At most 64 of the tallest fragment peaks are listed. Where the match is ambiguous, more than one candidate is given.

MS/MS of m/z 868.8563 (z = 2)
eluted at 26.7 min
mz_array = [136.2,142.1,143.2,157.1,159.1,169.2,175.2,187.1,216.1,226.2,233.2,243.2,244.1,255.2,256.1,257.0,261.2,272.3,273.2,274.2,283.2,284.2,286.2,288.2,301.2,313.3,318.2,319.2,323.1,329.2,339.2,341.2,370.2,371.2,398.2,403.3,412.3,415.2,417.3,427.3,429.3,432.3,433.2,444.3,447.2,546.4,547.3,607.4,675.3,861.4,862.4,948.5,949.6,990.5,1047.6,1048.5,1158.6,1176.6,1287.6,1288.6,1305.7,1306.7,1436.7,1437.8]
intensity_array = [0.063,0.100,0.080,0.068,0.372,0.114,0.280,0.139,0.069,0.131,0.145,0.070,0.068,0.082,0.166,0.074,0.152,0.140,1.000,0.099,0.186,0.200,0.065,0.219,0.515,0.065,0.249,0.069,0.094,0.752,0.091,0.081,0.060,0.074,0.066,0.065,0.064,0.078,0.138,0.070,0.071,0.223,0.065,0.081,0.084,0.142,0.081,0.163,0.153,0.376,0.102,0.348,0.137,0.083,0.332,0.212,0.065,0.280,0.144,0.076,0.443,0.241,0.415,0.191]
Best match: NWMEEGEGEEEELR - near certain, 99%
Mods: none | Theoretical neutral mass: 1735.6995 Da | Mass error: -0.9 ppm
Marked peaks:
157.1,y1-H2O
159.1,W immonium
175.2,y1
273.2,a2
283.2,b2-H2O
284.2,b2-NH3
288.2,y2
301.2,b2
415.2,b3-NH3
417.3,y3
432.3,b3
433.2,b3+i
546.4,y4
675.3,y5
861.4,y7
862.4,y7+i
990.5,y8
1047.6,y9
1048.5,y9+i
1158.6,y10-H2O
1176.6,y10
1287.6,y11-H2O
1305.7,y11
1306.7,y11+i
1436.7,y12
1437.8,y12+i

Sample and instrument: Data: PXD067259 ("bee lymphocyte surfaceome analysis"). The sample originates from Apis mellifera. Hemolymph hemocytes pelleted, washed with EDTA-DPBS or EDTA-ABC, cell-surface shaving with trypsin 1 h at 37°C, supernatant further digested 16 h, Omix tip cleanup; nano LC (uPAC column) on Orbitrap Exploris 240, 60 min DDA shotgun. Sample conditions: material: hemocytes; extract: cell-surface tryptic shaving peptides. Peptides were produced with trypsin as the protease. Spectra were recorded on Orbitrap Exploris 240 using HCD fragmentation. MS2 resolution: low (0.5 m/z tolerance).